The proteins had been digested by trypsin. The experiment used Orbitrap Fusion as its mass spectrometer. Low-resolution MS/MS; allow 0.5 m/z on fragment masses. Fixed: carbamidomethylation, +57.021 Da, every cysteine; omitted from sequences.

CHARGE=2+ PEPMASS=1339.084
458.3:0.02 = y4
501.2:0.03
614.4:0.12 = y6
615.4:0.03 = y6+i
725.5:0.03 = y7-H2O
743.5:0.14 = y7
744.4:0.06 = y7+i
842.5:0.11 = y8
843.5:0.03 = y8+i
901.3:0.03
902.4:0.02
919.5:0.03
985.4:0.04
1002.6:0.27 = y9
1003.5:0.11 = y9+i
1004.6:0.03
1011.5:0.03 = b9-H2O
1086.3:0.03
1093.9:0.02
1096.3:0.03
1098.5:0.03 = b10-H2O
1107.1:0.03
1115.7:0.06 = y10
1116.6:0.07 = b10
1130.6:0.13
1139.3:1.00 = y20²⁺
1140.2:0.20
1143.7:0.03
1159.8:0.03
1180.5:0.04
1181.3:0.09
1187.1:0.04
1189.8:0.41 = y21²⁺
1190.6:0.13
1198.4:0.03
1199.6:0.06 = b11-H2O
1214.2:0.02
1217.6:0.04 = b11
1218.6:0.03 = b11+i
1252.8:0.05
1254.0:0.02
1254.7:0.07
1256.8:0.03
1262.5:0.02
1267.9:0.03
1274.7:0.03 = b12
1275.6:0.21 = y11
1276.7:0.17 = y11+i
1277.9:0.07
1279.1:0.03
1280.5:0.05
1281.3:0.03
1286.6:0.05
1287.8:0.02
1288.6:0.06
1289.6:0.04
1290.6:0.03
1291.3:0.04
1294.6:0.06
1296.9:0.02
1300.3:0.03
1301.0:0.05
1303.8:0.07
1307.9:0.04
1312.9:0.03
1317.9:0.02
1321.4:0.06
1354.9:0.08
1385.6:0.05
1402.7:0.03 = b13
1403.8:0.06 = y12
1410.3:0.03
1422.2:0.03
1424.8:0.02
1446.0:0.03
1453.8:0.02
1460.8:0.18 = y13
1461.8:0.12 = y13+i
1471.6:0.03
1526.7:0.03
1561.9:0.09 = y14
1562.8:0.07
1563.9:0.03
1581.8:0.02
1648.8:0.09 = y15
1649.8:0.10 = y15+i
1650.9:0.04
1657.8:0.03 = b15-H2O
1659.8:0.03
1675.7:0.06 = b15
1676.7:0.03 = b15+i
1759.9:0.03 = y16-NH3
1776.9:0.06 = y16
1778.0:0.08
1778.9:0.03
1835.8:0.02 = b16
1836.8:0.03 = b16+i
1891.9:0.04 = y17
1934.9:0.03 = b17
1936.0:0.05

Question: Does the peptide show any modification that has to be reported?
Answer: No, none to report.

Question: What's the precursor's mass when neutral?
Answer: The m/z less the proton mass (1.00728), all multiplied by 2, is 2676.153 Da.

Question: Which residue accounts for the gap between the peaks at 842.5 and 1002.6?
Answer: The residue mass of cysteine (C) with carbamidomethylation is 160.0, which matches the gap of 160.1.

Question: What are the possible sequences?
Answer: GIETPQCDQSTGQCICVEGVEGPR
Reliability: 0.99

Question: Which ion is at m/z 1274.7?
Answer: That's b12 at m/z 1274.7, in other words the first 12 residues (GIETPQCDQSTG), charge 1+.

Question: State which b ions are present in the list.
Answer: b10, b11, b12, b13, b15, b16 and b17.

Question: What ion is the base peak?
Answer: The peak at m/z 1139.3 comes from y20²⁺, that is, the last 20 residues (PQCDQSTGQCICVEGVEGPR), charge 2+.